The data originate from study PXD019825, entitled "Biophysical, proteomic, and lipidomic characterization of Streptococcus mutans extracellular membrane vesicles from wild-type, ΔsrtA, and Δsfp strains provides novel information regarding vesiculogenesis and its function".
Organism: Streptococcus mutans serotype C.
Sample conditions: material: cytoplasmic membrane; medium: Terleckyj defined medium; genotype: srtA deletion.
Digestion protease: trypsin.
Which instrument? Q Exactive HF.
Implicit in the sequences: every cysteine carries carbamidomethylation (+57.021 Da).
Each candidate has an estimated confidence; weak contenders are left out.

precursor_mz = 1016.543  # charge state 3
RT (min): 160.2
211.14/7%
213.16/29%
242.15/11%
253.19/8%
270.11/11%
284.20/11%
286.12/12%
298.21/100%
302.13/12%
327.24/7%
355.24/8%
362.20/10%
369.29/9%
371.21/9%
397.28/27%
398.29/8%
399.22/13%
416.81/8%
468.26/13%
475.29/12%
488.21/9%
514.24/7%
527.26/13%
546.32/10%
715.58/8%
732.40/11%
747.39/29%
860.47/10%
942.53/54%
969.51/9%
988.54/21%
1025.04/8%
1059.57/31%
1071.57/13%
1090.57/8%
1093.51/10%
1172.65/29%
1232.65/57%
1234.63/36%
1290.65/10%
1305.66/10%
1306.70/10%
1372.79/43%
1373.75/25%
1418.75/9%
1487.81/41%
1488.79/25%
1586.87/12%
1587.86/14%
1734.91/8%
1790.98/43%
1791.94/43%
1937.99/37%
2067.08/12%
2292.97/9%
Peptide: AIIVADPGMLQFGFVDTVLAQLSLRDEK with an M+1 precursor (50%); or AIIVADPGMLQ(+0.98)FGFVDTVLAQLSLRDEK (30%)
The 1 Da shift has two readings: isotope or deamidation.
Neutral mass: 3046.607 Da (M+1 peak)
Explained peaks for the leading candidate: 213.16: internal-IV; 242.15: internal-LQ; 270.11: internal-DPG; 284.20: internal-IVA; 286.12: internal-PGM; 298.21: b3; 397.28: b4; 527.26: internal-PGMLQ; 747.39: y6; 860.47: y7; 969.51: y17^2; 988.54: y8; 1025.04: y18-NH3^2; 1059.57: y9; 1172.65: y10; 1232.65: y22^2; 1372.79: y12; 1487.81: y13; 1586.87: y14; 1587.86: y14+i; 1790.98: y16